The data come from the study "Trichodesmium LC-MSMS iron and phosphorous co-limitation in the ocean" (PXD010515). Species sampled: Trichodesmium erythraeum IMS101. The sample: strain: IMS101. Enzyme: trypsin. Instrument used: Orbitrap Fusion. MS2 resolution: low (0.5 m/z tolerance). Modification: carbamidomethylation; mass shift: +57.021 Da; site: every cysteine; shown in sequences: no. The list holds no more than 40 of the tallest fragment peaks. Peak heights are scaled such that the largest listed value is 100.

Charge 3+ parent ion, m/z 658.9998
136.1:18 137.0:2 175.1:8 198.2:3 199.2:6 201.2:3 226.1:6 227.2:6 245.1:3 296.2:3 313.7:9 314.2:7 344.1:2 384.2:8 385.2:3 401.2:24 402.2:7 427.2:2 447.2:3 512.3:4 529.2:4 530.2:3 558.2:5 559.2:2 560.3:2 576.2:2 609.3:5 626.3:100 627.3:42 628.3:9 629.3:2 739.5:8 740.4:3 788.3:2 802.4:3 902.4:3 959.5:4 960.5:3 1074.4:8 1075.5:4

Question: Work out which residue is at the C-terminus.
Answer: Arginine [R].

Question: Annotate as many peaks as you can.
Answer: 175.1: y1; 401.2: y3; 201.2: y3(2+); 529.2: y4; 626.3: y5; 313.7: y5(2+); 739.5: y6; 902.4: y7; 959.5: y8; 1074.4: y9; 227.2: b2; 314.2: b3; 427.2: b4; 558.2: b5; 802.4: b7; 384.2: y3-17; 512.3: y4-17; 609.3: y5-17; 296.2: b3-18; 199.2: a2; 136.1: imm. Y; 402.2: y3 M+1; 627.3: y5 M+1; 740.4: y6 M+1; 1075.5: y9 M+1

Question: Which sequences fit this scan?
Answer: ILSLMDEVDGYIPQPER
Posterior probability: 99%